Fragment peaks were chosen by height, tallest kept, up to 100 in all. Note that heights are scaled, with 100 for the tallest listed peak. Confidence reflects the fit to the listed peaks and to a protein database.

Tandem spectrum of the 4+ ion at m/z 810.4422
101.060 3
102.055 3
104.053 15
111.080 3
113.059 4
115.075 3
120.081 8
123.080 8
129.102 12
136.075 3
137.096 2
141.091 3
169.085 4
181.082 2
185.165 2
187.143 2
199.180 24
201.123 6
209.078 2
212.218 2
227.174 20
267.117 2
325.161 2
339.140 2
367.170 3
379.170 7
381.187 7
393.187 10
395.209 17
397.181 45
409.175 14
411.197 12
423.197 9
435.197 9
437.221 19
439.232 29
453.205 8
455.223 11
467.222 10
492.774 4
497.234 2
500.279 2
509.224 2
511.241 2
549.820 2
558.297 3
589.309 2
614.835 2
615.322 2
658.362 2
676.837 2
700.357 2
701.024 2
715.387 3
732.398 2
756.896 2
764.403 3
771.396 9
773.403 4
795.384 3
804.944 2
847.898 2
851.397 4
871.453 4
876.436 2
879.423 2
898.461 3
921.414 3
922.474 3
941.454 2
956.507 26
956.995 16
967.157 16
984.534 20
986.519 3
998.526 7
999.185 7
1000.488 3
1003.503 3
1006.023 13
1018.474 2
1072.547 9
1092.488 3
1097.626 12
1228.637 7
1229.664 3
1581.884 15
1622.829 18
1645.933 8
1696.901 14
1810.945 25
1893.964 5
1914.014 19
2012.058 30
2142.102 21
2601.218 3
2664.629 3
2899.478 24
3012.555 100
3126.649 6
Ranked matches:
1. ILLSSGRDAALMVTNDGATILKNIGVDNPAAK (0.90)
Modified residues: none; Monoisotopic mass: 3237.7391 Da; Mass error: +0.2 ppm; Cleavages seen: 12 of 31; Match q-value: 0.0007; From protein: T-complex protein 1 subunit beta (Cct2, P80314); Protein positions: 51-82; Protein's organism: Mus musculus; Measured neutral mass: 3237.740 Da; Residues the ladder does not order: S4-A10, G17-K22, N23-I24, G25-D27, N28-K32
Peaks accounted for: 104.05 is imm M, 129.10 is y1-H2O, 199.18 is a2, 201.12 is y2-NH3, 227.17 is b2, 492.77 is b10²⁺, 500.28 is y5, 614.84 is b12²⁺, 771.40 is y8, 956.51 is y19²⁺, 967.16 is y29³⁺, 984.53 is b10, 998.53 is y10, 1006.02 is y20²⁺, 1097.63 is b11, 1581.88 is y16, 1696.90 is y17, 1810.95 is y18, 1893.96 is y19-H2O, 2142.10 is y21, 2899.48 is y29, 3012.56 is y30

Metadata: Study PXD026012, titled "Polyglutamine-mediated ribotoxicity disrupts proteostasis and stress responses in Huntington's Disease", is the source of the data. The study's record names Homo sapiens and Mus musculus. The study asks how polyglutamine-expanded huntingtin disrupts translation, leading to ribosome pausing, collisions and eIF5A depletion in Huntington's disease models. Proteomics was done on isolated polysomes, including RNase-digested polysomes, and on detergent-resistant aggregate fractions from HD mouse brain and cultured cells. Digested with trypsin. Fragment peaks have been charge-reduced to 1+ wherever their charge could be determined.